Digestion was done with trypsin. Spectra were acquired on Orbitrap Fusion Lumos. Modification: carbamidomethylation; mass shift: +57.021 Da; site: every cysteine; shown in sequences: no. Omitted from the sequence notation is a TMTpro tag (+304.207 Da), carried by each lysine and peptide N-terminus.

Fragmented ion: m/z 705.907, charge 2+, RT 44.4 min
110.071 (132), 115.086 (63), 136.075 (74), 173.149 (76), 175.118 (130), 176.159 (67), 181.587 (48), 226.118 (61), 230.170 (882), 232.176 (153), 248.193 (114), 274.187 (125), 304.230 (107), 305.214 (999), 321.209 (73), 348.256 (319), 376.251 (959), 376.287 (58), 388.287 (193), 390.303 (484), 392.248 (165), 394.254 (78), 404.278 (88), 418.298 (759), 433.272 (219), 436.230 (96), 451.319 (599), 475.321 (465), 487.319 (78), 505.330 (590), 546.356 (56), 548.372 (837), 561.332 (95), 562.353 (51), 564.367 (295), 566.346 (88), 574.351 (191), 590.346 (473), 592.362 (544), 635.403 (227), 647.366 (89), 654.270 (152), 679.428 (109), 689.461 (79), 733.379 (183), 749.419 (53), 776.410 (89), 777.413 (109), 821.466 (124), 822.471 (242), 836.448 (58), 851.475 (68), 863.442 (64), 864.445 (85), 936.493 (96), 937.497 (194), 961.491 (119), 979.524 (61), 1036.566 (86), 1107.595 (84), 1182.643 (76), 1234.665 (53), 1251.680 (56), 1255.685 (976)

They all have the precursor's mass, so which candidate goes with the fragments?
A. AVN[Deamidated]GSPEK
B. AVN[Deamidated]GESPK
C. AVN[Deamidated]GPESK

Answer: B
Matching b and y ions: 7 for A, 11 for B and 7 for C.

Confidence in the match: almost certain
Annotation: 305.214 intact tag | 348.256 a1 | 376.251 b1 | 451.319 y1 | 475.321 b2 | 548.372 y2 | 562.353 a3 | 590.346 b3 | 635.403 y3 | 647.366 b4 | 776.410 b5 | 821.466 y5 | 863.442 b6 | 936.493 y6